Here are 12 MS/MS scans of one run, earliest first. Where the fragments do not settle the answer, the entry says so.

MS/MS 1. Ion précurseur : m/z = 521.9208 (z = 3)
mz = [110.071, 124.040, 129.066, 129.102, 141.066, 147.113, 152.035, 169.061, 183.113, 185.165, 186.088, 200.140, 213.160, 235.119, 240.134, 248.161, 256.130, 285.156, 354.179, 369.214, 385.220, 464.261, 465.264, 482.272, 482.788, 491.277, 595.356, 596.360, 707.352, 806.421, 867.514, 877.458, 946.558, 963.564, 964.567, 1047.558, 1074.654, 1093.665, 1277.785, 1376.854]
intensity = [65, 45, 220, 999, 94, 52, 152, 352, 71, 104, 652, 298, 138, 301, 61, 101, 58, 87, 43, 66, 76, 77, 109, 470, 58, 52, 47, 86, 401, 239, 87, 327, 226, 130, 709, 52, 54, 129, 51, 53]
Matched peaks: 129.07 is b2; 354.18 is y5^2; 491.28 is y3; 707.35 is y5; 806.42 is y6; 877.46 is y7; 1047.56 is y9
Candidate sequences:
- AGDDASGLAVSEK(cam)MR | outside chance
- AGDDASGLAVSEKM(cam)R | outside chance
Same sequence; the site is what is uncertain.

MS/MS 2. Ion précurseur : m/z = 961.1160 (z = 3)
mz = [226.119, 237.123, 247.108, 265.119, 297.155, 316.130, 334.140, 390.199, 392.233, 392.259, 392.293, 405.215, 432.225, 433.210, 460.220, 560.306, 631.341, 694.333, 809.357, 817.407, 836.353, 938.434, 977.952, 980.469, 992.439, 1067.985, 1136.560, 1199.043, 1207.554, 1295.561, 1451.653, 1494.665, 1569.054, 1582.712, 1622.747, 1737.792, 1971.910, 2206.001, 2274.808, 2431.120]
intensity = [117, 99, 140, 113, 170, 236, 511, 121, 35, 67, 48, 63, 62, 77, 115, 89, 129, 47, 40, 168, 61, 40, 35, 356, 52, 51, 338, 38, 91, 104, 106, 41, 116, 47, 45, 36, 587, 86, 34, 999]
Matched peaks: 226.12 is internal PQ; 237.12 is a2; 247.11 is b2-H2O; 265.12 is b2; 297.16 is internal PQA; 334.14 is b3-H2O; 390.20 is y3; 433.21 is b4-H2O; 460.22 is internal PQAY; 560.31 is y5; 631.34 is y6; 694.33 is b12^2; 817.41 is y8; 977.95 is y18-NH3^2; 980.47 is y9; 1067.99 is y19^2; 1136.56 is y11; 1207.55 is y22-NH3^2; 1494.67 is y14; 1622.75 is y15; 1737.79 is y16; 1971.91 is y18; 2206.00 is y20; 2431.12 is y22
Candidate sequences:
- YTSVPQAYPHDKENN(deam)GVYGEAGINEK | probable
- YTSVPQAYPHDKEN(deam)NGVYGEAGINEK | outside chance
Same sequence; the site is what is uncertain.
Explained intensity: 80% | From protein: Dipeptidase (FUT82_00965, A0A0B7H1H7)

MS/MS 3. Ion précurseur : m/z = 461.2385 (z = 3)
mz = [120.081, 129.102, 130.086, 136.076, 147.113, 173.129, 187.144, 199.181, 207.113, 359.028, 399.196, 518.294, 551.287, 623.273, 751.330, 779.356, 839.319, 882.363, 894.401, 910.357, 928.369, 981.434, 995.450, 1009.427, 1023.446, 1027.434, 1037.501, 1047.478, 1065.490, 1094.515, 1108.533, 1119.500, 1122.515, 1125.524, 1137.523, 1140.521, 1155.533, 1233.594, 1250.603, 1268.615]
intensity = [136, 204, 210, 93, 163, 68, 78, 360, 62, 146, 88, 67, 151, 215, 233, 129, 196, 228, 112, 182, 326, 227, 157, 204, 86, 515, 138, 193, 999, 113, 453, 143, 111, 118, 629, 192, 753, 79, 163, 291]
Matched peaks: 129.10 is y1-H2O; 130.09 is y1-NH3; 147.11 is y1; 199.18 is a2; 518.29 is y5; 623.27 is b6; 751.33 is b7; 894.40 is y8-H2O; 1037.50 is a10; 1047.48 is b10-H2O; 1065.49 is b10; 1119.50 is b11-NH3; 1137.52 is y11-H2O; 1155.53 is y11; 1250.60 is y12-H2O; 1268.62 is y12
Candidate sequences:
- LLSGVDQISNAVK with a calcium ion in place of two protons (+37.947 Da); the site is not settled | probable
From protein: Chaperonin GroEL (groL, A0A0B7GQ81)

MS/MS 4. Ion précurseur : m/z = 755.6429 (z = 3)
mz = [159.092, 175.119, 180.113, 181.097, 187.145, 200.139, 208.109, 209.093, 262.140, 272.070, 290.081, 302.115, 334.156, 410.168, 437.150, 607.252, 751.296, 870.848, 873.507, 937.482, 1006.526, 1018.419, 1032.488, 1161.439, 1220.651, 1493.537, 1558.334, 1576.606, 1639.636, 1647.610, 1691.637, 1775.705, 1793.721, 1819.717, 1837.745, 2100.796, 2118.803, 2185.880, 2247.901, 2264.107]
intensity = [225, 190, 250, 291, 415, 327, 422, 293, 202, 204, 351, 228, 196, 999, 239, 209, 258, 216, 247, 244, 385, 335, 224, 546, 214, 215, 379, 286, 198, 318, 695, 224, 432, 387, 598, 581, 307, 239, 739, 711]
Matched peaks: 208.11 is b2-H2O; 209.09 is b2-NH3; 262.14 is y2; 410.17 is b4-H2O; 870.85 is y15^2; 1161.44 is b11-NH3; 1639.64 is y14; 1819.72 is y16-H2O; 1837.75 is y16; 2100.80 is b19-H2O; 2118.80 is b19
Candidate sequences:
- QPSDPTTGQIDMSTMNFNDK with a calcium ion in place of two protons (+37.947 Da); the site is not settled | uncertain

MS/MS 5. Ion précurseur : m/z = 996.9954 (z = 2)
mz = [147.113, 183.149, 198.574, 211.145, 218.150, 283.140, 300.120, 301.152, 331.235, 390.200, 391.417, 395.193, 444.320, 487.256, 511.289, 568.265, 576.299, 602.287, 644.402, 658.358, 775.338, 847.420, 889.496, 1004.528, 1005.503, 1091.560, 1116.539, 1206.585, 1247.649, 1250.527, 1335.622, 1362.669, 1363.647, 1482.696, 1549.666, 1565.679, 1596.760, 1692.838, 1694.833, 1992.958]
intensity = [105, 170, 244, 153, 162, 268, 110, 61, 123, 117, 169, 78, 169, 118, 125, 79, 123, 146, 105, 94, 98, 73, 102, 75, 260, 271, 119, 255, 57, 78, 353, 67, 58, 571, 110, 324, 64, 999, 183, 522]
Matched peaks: 147.11 is y1; 183.15 is internal PL-CO; 211.15 is internal PL; 218.15 is y2; 283.14 is b3-H2O; 301.15 is b3; 331.24 is y3; 390.20 is internal LFE; 444.32 is y4; 487.26 is internal PLFE; 511.29 is b5; 602.29 is internal PLFED; 644.40 is y6; 658.36 is b6; 775.34 is b15^2; 889.50 is y9; 1004.53 is y10; 1091.56 is y11; 1206.59 is y12; 1335.62 is y13; 1482.70 is y14; 1549.67 is b15; 1692.84 is y16
Candidate sequences:
- N(deam)GKPLFEDSDSSAAELLAK | probable
Explained intensity: 65% | From protein: Universal bacterial protein YeaZ (yeaZ, A0A0B7GSZ8)

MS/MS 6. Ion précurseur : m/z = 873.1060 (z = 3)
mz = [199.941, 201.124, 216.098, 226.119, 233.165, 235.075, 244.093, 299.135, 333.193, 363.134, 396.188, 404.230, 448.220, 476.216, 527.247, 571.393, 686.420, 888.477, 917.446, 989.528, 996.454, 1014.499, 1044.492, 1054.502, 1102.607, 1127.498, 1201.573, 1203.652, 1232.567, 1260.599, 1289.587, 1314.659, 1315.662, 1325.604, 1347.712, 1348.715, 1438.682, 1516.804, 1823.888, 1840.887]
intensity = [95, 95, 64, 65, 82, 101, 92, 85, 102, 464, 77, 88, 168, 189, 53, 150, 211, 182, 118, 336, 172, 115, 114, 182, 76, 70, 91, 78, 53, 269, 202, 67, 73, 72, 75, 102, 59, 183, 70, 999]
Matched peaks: 201.12 is internal IS; 216.10 is internal SQ; 235.08 is b2; 244.09 is internal NE; 299.14 is b3-CH4SO; 333.19 is y2; 363.13 is b3; 404.23 is y3; 448.22 is a4; 476.22 is b4; 527.25 is internal PVSNE; 917.45 is y8; 1054.50 is y9; 1201.57 is y10; 1314.66 is y11; 1315.66 is y11 iso1; 1823.89 is y16-NH3; 1840.89 is y16
Candidate sequences:
- M(ox)SQLISVPVSNELFHNGNVEAWK via the M+2 peak | probable
Explained intensity: 52% | From protein: Uncharacterized protein (FUT82_10540, A0A0B7GX27)

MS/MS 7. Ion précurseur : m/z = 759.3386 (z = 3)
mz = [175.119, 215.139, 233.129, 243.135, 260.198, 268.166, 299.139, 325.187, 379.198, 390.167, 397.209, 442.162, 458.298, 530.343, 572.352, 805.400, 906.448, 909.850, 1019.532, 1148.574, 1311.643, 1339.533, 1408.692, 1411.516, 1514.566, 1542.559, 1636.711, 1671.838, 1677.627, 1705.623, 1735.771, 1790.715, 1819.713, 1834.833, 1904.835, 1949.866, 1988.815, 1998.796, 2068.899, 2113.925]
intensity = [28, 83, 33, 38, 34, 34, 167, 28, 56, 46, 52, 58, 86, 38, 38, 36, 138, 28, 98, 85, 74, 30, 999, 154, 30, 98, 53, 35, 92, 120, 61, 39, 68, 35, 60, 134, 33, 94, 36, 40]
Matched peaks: 260.20 is y2; 299.14 is a2; 442.16 is b3; 458.30 is y4; 1411.52 is b11; 1514.57 is a12; 1542.56 is b12; 1636.71 is y13; 1677.63 is a13; 1705.62 is b13; 1735.77 is y14; 1834.83 is y15; 1949.87 is y16; 1998.80 is b16-H2O
Candidate sequences:
- YYDVVTC(cam)QTQDMYLPTLK and a calcium ion in place of two protons (+37.947 Da), position not fixed by the fragments | probable

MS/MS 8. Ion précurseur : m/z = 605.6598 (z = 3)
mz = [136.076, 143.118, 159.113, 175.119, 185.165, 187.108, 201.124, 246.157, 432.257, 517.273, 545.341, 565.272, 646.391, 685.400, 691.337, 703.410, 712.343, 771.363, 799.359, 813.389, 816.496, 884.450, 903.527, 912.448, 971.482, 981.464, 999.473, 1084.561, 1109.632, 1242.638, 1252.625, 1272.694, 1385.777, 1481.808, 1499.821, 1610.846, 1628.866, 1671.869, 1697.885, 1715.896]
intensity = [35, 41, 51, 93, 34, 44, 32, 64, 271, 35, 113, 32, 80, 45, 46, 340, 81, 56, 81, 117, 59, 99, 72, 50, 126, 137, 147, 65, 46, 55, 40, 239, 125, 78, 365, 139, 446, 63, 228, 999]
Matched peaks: no assignments
Candidate sequences: unassigned

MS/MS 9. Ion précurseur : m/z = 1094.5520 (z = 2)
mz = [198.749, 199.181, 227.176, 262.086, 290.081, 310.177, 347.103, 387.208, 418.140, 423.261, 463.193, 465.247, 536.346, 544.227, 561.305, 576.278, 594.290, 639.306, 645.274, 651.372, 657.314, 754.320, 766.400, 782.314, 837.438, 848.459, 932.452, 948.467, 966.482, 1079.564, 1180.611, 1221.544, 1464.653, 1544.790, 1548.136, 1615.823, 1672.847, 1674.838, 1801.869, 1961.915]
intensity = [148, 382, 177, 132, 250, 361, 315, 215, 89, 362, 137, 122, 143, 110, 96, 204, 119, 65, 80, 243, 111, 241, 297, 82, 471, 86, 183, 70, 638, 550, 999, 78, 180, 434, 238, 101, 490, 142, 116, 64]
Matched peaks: 199.18 is a2; 227.18 is b2; 262.09 is internal C(cam)E-CO; 290.08 is internal C(cam)E; 310.18 is y2; 347.10 is internal C(cam)EG; 387.21 is b3; 418.14 is internal C(cam)EGA; 423.26 is y3; 536.35 is y4; 651.37 is y5; 766.40 is y6; 837.44 is y7; 948.47 is y8-H2O; 966.48 is y8; 1079.56 is y9; 1180.61 is y10; 1544.79 is y14; 1615.82 is y15; 1672.85 is y16; 1961.92 is y18
Candidate sequences:
- LIC(cam)EGAN(-nh3)GPITLEADDILYK | favoured

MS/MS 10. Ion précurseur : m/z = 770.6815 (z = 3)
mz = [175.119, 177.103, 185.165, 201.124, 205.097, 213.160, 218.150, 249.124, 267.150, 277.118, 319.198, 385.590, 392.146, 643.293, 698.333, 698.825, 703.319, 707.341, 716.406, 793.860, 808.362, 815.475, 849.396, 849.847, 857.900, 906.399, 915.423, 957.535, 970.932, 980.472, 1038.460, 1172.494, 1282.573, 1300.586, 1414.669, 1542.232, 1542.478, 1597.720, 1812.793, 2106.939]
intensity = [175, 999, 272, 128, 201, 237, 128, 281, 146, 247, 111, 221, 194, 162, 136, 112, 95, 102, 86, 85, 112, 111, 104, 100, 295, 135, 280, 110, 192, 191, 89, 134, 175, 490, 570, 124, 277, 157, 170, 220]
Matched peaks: no assignments
Candidate sequences: unidentified

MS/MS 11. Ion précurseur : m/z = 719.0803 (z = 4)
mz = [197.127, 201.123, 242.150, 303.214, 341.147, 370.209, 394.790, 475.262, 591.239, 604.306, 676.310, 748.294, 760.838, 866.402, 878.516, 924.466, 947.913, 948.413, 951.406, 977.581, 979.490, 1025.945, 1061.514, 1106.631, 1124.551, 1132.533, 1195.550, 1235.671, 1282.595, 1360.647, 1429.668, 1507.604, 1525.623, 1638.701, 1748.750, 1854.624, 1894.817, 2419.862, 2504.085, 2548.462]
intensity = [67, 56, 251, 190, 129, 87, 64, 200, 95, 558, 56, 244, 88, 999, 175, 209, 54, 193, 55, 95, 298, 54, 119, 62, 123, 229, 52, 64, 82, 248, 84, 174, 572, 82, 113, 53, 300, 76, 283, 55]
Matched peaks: 201.12 is internal IS; 242.15 is b3; 303.21 is y2; 370.21 is b4; 475.26 is y4; 604.31 is y5; 748.29 is b8; 866.40 is y7; 948.41 is b10; 979.49 is y8; 1132.53 is b12; 1282.60 is y11; 1360.65 is b14; 1748.75 is b18-NH3; 1894.82 is b19; 2504.09 is y23
Candidate sequences:
- AGLQPGADISIALDC(cam)ASSELFDEGDRK, carrying a calcium ion in place of two protons (+37.947 Da) at an undetermined site | probable
From protein: Enolase (eno, A0AAE6M6D2)

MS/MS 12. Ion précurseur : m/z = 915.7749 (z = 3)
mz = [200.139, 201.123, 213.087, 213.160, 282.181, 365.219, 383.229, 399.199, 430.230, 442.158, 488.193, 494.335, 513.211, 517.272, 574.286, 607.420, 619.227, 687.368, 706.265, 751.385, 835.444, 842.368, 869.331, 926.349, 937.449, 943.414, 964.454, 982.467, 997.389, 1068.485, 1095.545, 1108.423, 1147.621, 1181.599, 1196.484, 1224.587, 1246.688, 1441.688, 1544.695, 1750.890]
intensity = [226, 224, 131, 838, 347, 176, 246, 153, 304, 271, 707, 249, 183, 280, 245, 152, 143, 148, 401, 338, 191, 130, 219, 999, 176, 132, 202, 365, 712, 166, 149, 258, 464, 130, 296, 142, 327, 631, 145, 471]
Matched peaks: 201.12 is internal SL; 213.09 is internal PD; 213.16 is b2; 282.18 is internal IPA; 383.23 is internal PAIT; 488.19 is y5; 494.34 is b5; 513.21 is internal PDWN; 607.42 is b6; 706.27 is y7; 869.33 is y8; 926.35 is y9; 997.39 is y10; 1108.42 is y11-NH3; 1196.48 is y12
Candidate sequences:
- VLIPAITPDWNSLEAQAGYSMHSGGM | probable
Explained intensity: 49% | From protein: NAD(P)-dependent alcohol dehydrogenase (adh, A0A0B7H1Q9)

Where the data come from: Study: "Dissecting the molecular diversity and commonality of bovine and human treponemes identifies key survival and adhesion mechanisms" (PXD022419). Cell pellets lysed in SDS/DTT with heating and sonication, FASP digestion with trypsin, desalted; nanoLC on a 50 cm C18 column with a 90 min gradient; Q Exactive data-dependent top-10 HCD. Experimental condition: organism: Treponema phagedenis; material: cell pellet. The protease used was trypsin. What were the spectra measured on? Q Exactive.